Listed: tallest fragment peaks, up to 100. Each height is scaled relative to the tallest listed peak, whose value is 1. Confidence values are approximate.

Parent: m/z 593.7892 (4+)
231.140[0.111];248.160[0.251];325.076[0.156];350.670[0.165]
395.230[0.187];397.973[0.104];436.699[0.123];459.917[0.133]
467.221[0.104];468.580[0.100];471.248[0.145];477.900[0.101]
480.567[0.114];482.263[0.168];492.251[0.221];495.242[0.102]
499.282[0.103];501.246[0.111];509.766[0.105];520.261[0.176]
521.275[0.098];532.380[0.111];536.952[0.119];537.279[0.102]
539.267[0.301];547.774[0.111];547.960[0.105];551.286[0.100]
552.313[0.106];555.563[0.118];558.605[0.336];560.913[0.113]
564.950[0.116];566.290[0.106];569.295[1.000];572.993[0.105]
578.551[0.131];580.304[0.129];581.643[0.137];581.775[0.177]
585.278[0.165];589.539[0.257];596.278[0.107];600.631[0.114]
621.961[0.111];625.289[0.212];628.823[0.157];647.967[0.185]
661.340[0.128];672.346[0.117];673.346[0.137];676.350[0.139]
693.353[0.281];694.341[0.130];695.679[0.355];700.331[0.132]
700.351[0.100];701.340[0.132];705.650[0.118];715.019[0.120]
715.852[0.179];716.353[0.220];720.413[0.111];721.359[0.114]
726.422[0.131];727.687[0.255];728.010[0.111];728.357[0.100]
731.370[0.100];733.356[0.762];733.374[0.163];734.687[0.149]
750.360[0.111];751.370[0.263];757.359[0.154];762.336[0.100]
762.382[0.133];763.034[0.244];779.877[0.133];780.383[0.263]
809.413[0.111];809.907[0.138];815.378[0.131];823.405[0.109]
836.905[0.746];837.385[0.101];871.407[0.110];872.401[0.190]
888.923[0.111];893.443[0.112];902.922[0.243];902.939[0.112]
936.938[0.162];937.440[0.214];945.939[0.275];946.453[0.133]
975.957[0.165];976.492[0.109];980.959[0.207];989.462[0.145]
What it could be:
1. SSGGHFGLKMRGSQAGGGMSSFKT | secure, 99%
PTMs: none; Mass error: +4.9 ppm; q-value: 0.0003; Protein match: Seminal vesicle secretory protein 5 (Svs5, P30933); Residues: 91-114; Protein's organism: Mus musculus; Measured neutral mass: 2371.128 Da; Order taken from the database: G3-F6, G7-Q14, K23-T24
Peak annotations:
- 248.160: y2
- 395.230: y3
- 482.263: y4
- 569.295: y5
- 700.331: y6
- 350.670: y6²⁺
- 757.359: y7
- 871.407: y9
- 600.631: y18³⁺
- 733.356: y22³⁺
- 762.382: y23³⁺
- 715.852: b14²⁺
- 751.370: b15²⁺
- 501.246: b15³⁺
- 779.877: b16²⁺
- 520.261: b16³⁺
- 539.267: b17³⁺
- 836.905: b18²⁺
- 945.939: b20²⁺
- 989.462: b21²⁺
- 551.286: y5-H2O
- 936.938: b20-H2O²⁺
- 937.440: b20-NH3²⁺
- 980.959: b21-NH3²⁺
- 589.539: parent-NH3⁴⁺
- 716.353: b14²⁺ isotope

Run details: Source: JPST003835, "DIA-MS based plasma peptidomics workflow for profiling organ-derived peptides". Material from Mus musculus was analysed. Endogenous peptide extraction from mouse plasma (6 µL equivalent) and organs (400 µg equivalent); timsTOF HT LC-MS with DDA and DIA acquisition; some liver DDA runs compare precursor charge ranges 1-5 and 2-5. The sample: material: muscle; extract: endogenous peptide extract. No protease digestion was performed before the peptides were measured. The experiment used timsTOF HT as its mass spectrometer.